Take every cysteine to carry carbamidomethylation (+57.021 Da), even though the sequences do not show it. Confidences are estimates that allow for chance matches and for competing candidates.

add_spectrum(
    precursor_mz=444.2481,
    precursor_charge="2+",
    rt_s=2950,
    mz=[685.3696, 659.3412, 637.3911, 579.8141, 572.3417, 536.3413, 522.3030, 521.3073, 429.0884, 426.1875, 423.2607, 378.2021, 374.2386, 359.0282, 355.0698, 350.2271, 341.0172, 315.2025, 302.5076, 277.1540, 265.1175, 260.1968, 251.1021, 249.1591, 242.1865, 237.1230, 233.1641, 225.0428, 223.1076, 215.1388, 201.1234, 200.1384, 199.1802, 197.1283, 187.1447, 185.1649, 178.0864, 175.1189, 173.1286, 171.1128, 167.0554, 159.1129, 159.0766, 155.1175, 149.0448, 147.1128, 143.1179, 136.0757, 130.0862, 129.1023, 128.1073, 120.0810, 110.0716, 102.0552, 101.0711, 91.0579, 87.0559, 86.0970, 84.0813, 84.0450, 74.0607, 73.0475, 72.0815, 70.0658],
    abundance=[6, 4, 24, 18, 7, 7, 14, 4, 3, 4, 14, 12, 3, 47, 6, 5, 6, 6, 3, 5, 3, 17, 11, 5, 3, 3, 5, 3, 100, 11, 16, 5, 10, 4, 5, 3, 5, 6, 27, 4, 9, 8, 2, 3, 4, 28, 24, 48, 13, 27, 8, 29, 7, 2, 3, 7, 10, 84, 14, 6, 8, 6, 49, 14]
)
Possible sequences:
1. SYTLYLK (confidence 99%)
Chemical formula: C43H66N8O12; Precursor error: +1.8 ppm; Intensity explained: 52%; Backbone bonds with an ion: 5 of 6; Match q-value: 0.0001; Species: Nasonia vitripennis; Precursor neutral mass: 886.482 Da
Peak assignments:
- imm(T), 74.06
- imm(K-NH3), 84.08
- imm(L/I), 86.10
- y1-H2O+, 129.10
- y1-NH3+, 130.09
- imm(Y), 136.08
- y1+, 147.11
- internal TL-CO, 187.14
- internal TL-H2O, 197.13
- internal TL, 215.14
- a2+, 223.11
- internal YT-CO, 237.12
- y2-H2O+, 242.19
- internal LY-CO, 249.16
- b2+, 251.10
- y2+, 260.20
- internal YT, 265.12
- internal LY, 277.15
- internal YTL, 378.20
- y3+, 423.26
- y4+, 536.34
- y5+, 637.39

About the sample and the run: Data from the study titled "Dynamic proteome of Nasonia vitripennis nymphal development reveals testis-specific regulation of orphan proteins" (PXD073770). The sample was prepared from Nasonia vitripennis. Digestion was done with trypsin. The peptides were measured on Q Exactive HF.